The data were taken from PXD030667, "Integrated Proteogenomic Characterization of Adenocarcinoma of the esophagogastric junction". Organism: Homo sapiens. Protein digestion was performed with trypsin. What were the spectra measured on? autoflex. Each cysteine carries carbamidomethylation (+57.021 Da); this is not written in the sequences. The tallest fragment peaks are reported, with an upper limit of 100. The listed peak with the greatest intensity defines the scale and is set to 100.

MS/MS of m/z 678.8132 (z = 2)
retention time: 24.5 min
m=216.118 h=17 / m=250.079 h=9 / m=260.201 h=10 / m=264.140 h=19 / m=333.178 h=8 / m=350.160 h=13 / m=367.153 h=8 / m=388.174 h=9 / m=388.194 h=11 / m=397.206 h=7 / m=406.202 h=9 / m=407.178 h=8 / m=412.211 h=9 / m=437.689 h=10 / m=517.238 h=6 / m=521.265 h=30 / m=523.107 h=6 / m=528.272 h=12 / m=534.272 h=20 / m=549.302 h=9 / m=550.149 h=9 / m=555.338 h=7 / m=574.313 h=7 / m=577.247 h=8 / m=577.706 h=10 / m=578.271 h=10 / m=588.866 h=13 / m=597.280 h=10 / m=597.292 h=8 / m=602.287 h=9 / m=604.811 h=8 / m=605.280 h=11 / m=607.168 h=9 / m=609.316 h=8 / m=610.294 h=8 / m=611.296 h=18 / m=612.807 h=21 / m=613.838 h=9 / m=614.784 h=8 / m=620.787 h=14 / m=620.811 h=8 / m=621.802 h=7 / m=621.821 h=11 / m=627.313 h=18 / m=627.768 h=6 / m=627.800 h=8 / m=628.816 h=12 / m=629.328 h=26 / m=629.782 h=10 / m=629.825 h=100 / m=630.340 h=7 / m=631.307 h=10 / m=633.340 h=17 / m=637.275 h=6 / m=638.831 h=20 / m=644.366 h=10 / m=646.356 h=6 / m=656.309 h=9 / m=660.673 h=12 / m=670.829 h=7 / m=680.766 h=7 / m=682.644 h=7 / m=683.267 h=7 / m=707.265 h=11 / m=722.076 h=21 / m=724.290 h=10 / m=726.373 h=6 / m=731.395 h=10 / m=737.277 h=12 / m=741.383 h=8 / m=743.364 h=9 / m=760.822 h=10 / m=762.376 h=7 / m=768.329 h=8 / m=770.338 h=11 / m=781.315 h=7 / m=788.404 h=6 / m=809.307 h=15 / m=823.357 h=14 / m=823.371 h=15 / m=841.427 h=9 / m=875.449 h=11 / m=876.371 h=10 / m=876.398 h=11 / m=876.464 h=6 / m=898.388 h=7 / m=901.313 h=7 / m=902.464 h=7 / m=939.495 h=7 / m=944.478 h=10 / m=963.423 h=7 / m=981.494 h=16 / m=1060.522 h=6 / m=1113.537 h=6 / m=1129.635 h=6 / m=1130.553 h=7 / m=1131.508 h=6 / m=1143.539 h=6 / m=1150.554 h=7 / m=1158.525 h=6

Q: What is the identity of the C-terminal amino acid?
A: That is lysine (K).

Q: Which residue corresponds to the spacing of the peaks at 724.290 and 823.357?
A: A gap of 99.067 fits valine (V), residue mass 99.068.

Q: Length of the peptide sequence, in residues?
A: It has 11 residues.

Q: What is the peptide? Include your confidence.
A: KADS[+79.9663]LEVQQMK, firm, 99%

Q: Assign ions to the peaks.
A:
534.27 → y4
633.34 → y5
762.38 → y6
875.45 → y7
724.29 → b6
823.36 → b7
517.24 → y4-NH3
944.48 → y8-H3PO4
1130.55 → y10-H3PO4
577.25 → b5-H2O
707.27 → b6-NH3
981.49 → b9-H3PO4
629.83 → parent-H3PO4++

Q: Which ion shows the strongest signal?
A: Ion parent-H3PO4++ is the peak at m/z 629.825: the whole peptide after loss of phosphoric acid.

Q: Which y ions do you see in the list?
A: y4, y5, y6 and y7.

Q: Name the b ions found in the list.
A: b6 and b7.

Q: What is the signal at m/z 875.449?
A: The signal at m/z 875.449 is annotated y7: the last 7 residues (LEVQQMK), charge 1+.